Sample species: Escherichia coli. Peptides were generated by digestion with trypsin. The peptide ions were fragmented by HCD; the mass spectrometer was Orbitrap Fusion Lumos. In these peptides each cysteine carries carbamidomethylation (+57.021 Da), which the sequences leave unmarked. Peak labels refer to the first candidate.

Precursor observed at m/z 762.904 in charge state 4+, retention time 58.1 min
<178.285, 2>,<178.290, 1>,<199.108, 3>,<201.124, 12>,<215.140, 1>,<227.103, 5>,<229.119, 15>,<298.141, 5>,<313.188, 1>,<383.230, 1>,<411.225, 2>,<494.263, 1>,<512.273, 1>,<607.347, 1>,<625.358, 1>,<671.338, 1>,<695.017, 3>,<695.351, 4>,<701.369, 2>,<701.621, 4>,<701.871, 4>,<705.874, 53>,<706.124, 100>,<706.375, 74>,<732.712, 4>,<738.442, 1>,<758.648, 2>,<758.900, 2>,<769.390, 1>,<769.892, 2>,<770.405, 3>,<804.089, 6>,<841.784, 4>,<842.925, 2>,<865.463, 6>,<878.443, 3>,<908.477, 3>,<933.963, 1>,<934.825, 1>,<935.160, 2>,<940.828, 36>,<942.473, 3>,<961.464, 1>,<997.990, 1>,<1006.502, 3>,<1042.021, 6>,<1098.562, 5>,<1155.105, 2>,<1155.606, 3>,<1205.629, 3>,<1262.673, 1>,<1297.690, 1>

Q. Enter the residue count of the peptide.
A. Residue count: 27.

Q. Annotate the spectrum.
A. 769.390 -> y13^2, 842.925 -> y14^2, 878.443 -> y15^2, 942.473 -> y16^2, 1006.502 -> y17^2, 671.338 -> y17^3, 1042.021 -> y18^2, 695.017 -> y18^3, 1098.562 -> y19^2, 732.712 -> y19^3, 1155.105 -> y20^2, 770.405 -> y20^3, 1205.629 -> y21^2, 804.089 -> y21^3, 841.784 -> y22^3, 1297.690 -> y23^2, 865.463 -> y23^3, 908.477 -> y24^3, 940.828 -> y25^3, 705.874 -> y25^4, 229.119 -> b2, 933.963 -> y16-17^2, 997.990 -> y17-17^2, 201.124 -> a2, 758.648 -> prec-17^4, 298.141 -> internal PEA, 313.188 -> internal LAQ, 411.225 -> internal PEAL, 512.273 -> internal PEALT, 625.358 -> internal PEALTL, 695.351 -> y18^3+i, 706.124 -> y25^4+i, 706.375 -> y25^4+2i, 758.900 -> prec-17^4+i, 769.892 -> y13^2+i, 1155.606 -> y20^2+i

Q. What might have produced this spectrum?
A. VEPEALTLLAQQAFHDASFMLRPAHQK
Confidence: high